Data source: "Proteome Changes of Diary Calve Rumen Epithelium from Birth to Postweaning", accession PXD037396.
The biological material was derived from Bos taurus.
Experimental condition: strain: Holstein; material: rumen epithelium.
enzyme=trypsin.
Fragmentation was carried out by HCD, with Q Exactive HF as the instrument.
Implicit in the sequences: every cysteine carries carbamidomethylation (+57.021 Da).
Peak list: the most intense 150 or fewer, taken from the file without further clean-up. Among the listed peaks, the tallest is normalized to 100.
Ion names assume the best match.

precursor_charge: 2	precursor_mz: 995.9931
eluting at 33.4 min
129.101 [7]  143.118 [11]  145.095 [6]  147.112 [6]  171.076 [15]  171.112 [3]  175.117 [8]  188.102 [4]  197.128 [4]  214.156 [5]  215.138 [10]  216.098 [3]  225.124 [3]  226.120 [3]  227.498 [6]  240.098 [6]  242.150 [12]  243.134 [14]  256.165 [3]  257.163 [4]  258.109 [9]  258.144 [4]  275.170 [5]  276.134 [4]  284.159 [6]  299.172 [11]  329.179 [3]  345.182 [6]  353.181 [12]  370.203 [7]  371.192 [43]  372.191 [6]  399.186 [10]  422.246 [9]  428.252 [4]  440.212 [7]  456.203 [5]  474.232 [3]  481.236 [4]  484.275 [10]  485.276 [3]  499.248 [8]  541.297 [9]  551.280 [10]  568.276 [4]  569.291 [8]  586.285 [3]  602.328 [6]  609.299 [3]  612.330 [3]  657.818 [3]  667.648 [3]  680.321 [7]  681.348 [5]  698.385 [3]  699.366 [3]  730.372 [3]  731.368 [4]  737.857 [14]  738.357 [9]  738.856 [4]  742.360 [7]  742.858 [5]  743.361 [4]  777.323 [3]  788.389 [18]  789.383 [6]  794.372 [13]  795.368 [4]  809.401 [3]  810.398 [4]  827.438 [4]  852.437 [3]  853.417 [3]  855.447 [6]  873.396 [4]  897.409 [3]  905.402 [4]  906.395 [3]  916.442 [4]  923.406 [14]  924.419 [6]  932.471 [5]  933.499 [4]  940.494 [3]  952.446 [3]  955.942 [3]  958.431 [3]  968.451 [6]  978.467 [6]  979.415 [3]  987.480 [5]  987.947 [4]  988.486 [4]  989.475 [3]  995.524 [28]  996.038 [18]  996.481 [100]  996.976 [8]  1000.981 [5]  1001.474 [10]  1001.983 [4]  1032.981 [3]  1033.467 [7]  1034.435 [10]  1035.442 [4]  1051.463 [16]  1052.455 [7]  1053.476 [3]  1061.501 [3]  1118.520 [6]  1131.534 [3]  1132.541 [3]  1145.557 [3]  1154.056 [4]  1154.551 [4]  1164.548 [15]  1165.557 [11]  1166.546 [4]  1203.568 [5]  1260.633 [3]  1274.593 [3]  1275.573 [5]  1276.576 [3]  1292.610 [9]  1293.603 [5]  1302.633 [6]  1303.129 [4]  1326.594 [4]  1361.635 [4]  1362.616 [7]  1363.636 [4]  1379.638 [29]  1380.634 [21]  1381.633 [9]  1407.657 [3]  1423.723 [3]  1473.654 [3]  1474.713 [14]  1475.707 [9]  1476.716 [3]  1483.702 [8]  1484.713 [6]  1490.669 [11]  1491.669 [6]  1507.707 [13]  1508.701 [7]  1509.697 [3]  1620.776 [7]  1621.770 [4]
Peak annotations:
y1-H2O	129.10
y1	147.11
internal-QS-CO	188.10
internal-QL-CO	214.16
a2	215.14
internal-QS	216.10
b2-H2O	225.12
internal-EQ-H2O	240.10
internal-QL	242.15
b2	243.13
internal-EQ	258.11
y2-NH3	258.14
y2	275.17
internal-FQ	276.13
internal-LQS	329.18
b3-H2O	353.18
b3	371.19
b3 M+1	372.19
b4	484.28
b4 M+1	485.28
internal-EQLQ	499.25
y4	551.28
b5	612.33
y5	680.32
b6-H2O	681.35
b6	699.37
y6	794.37
b7-H2O	809.40
b7-NH3	810.40
y7-H2O	905.40
y7	923.41
b8	940.49
precursor-NH3^2	987.48
y8-H2O	1033.47
y8-NH3	1034.44
y8-NH3 M+1	1035.44
y8	1051.46
y9	1164.55
y9 M+1	1165.56
y10-H2O	1274.59
y10-NH3	1275.57
y10-NH3 M+1	1276.58
y10	1292.61
y10 M+1	1293.60
y11-H2O	1361.64
y11-NH3	1362.62
y11	1379.64
y11 M+1	1380.63
y11 M+2	1381.63
y12-NH3	1490.67
y12-NH3 M+1	1491.67
y12	1507.71
y12 M+1	1508.70
y12 M+2	1509.70
y13	1620.78
y13 M+1	1621.77
Interpretation: LEQLQSQLQENEEFQK
Match probability: 0.99
Modified residues: none
Formula: C85H135N23O32
Calculated mass: 1989.9643 Da
Precursor error: +3.7 ppm
Matched intensity: 42%
Cleavages seen: 13 of 15
Protein match: Microtubule actin crosslinking factor 1 (MACF1, A0AAA9T0L5)
Residues: 4828-4843
Protein's organism: Bos taurus
Observed mass: 1989.972 Da
Residues whose order the peaks leave open: L1-E2, E13-F14